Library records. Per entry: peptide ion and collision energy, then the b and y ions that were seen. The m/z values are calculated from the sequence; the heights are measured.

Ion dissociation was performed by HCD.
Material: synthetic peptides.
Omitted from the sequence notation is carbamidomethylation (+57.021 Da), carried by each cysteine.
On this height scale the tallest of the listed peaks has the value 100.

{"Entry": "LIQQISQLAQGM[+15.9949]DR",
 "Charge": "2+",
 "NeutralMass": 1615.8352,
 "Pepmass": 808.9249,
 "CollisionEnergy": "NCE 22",
 "data": [[175.1190, 3, "y1+"], [227.1754, 8, "b2+"], [290.1459, 8, "y2+"], [355.2340, 18, "b3+"], [437.1813, 4, "y3+"], [483.2926, 27, "b4+"], [494.2028, 40, "y4+"], [596.3766, 44, "b5+"], [622.2614, 32, "y5+"], [631.8115, 2, "y11++"], [683.4086, 10, "b6+"], [693.2985, 46, "y6+"], [695.8408, 49, "y12++"], [752.3828, 6, "y13++"], [806.3825, 26, "y7+"], [811.4672, 13, "b7+"], [924.5513, 26, "b8+"], [934.4411, 20, "y8+"], [995.5884, 19, "b9+"], [1021.4731, 100, "y9+"], [1123.6470, 18, "b10+"], [1134.5571, 24, "y10+"], [1180.6685, 1, "b11+"], [1262.6157, 21, "y11+"], [1327.7039, 2, "b12+"], [1390.6743, 5, "y12+"]]}

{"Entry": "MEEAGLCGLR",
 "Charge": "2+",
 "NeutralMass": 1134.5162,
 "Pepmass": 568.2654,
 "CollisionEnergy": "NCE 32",
 "data": [[175.1190, 59, "y1+"], [261.0904, 80, "b2+"], [345.2245, 21, "y3+"], [390.1329, 31, "b3+"], [505.2551, 44, "y4+"], [675.3607, 80, "y6+"], [746.3978, 72, "y7+"], [875.4404, 100, "y8+"], [1004.4830, 30, "y9+"]]}

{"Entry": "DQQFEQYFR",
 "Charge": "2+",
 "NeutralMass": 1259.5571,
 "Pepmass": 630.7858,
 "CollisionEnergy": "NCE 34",
 "data": [[175.1190, 92, "y1+"], [244.0928, 88, "b2+"], [322.1874, 35, "y2+"], [372.1514, 28, "b3+"], [485.2507, 42, "y3+"], [519.2198, 5, "b4+"], [613.3093, 60, "y4+"], [742.3519, 72, "y5+"], [889.4203, 100, "y6+"], [1017.4789, 58, "y7+"]]}

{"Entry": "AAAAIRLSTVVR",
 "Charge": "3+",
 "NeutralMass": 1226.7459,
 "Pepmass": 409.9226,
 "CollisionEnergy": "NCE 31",
 "data": [[143.0815, 18, "b2+"], [175.1190, 8, "y1+"], [214.1186, 3, "b3+"], [274.1874, 2, "y2+"], [415.7640, 2, "y7++"], [472.3060, 11, "y8++"], [474.3035, 1, "y4+"], [507.8246, 34, "y9++"], [543.3431, 100, "y10++"], [561.3355, 3, "y5+"], [578.8617, 31, "y11++"], [674.4196, 4, "y6+"]]}

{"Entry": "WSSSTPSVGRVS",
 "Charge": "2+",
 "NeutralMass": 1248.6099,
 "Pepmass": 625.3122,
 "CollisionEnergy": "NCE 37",
 "data": [[274.1186, 9, "b2+"], [351.2007, 8, "y7++"], [361.1506, 2, "b3+"], [361.2194, 1, "y3+"], [418.2408, 12, "y4+"], [517.3093, 7, "y5+"], [604.3413, 15, "y6+"], [701.3940, 100, "y7+"], [802.4418, 12, "y8+"], [889.4738, 17, "y9+"], [976.5058, 37, "y10+"], [1045.5061, 4, "b10+"], [1063.5378, 29, "y11+"]]}

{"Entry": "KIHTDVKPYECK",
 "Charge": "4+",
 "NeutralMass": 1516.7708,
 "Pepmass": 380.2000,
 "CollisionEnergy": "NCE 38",
 "data": [[147.1128, 21, "y1+"], [232.1343, 2, "b6+++"], [307.1435, 100, "y2+"], [348.6547, 21, "y5++"], [379.2452, 5, "b3+"], [412.7022, 5, "y6++"], [426.2045, 2, "y10+++"], [436.1860, 24, "y3+"], [599.2494, 26, "y4+"], [696.3021, 52, "y5+"], [824.3971, 5, "y6+"]]}

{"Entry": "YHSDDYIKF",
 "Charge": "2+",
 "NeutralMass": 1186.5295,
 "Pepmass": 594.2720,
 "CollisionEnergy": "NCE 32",
 "data": [[166.0863, 11, "y1+"], [294.1812, 75, "y2+"], [301.1295, 100, "b2+"], [388.1616, 9, "b3+"], [407.2653, 5, "y3+"], [503.1885, 6, "b4+"], [511.7325, 1, "b8++"], [512.7404, 26, "y8++"], [570.3286, 4, "y4+"], [618.2155, 45, "b5+"], [685.3555, 2, "y5+"], [781.2787, 69, "b6+"], [800.3825, 3, "y6+"], [887.4146, 31, "y7+"], [894.3629, 34, "b7+"], [1022.4578, 1, "b8+"], [1024.4734, 3, "y8+"]]}

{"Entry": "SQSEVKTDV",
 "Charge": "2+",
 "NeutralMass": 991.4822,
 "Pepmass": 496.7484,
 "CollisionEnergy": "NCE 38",
 "data": [[118.0863, 15, "y1+"], [216.0979, 100, "b2+"], [233.1132, 14, "y2+"], [303.1299, 11, "b3+"], [334.1609, 11, "y3+"], [432.1725, 4, "b4+"], [462.2558, 84, "y4+"], [561.3243, 33, "y5+"], [690.3668, 7, "y6+"], [760.3835, 4, "b7+"], [777.3989, 23, "y7+"], [875.4105, 3, "b8+"]]}

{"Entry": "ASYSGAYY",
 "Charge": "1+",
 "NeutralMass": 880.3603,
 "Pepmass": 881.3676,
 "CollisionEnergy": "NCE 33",
 "data": [[159.0764, 19, "b2+"], [182.0812, 14, "y1+"], [322.1397, 19, "b3+"], [345.1445, 100, "y2+"], [409.1718, 16, "b4+"], [416.1816, 5, "y3+"], [466.1932, 40, "b5+"], [537.2303, 45, "b6+"], [560.2351, 3, "y5+"], [700.2937, 9, "b7+"]]}

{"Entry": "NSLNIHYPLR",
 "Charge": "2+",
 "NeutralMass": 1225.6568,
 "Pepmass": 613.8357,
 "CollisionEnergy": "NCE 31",
 "data": [[175.1190, 18, "y1+"], [202.0822, 33, "b2+"], [288.2030, 1, "y2+"], [315.1663, 29, "b3+"], [343.1927, 14, "y5++"], [385.2558, 56, "y3+"], [399.7347, 6, "y6++"], [429.2092, 21, "b4+"], [456.7561, 17, "y7++"], [513.2982, 27, "y8++"], [542.2933, 10, "b5+"], [548.3191, 68, "y4+"], [556.8142, 19, "y9++"], [679.3522, 15, "b6+"], [685.3780, 100, "y5+"], [798.4621, 36, "y6+"], [842.4155, 10, "b7+"], [912.5050, 74, "y7+"], [1025.5891, 18, "y8+"], [1052.5524, 2, "b9+"], [1112.6211, 1, "y9+"]]}

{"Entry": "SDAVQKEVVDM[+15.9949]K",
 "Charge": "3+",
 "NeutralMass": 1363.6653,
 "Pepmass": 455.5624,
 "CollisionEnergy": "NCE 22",
 "data": [[203.0663, 33, "b2+"], [254.6254, 5, "y4++"], [274.1034, 14, "b3+"], [294.1482, 15, "y2+"], [304.1596, 2, "y5++"], [373.1718, 5, "b4+"], [379.6876, 8, "b7++"], [409.1751, 10, "y3+"], [429.2218, 4, "b8++"], [432.7284, 5, "y7++"], [496.7577, 17, "y8++"], [501.2303, 2, "b5+"], [508.2436, 31, "y4+"], [536.2695, 1, "b10++"], [546.2919, 27, "y9++"], [581.8105, 100, "y10++"], [607.3120, 11, "y5+"], [629.3253, 2, "b6+"], [639.3239, 21, "y11++"], [736.3546, 4, "y6+"], [758.3679, 14, "b7+"], [857.4363, 5, "b8+"], [864.4495, 2, "y7+"]]}

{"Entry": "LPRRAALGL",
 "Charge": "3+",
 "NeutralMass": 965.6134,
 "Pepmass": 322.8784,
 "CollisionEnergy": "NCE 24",
 "data": [[132.1019, 8, "y1+"], [189.1234, 4, "y2+"], [333.2139, 8, "b6++"], [367.2452, 1, "b3+"], [389.7560, 10, "b7++"], [418.2667, 100, "b8++"], [427.2720, 4, "y8++"]]}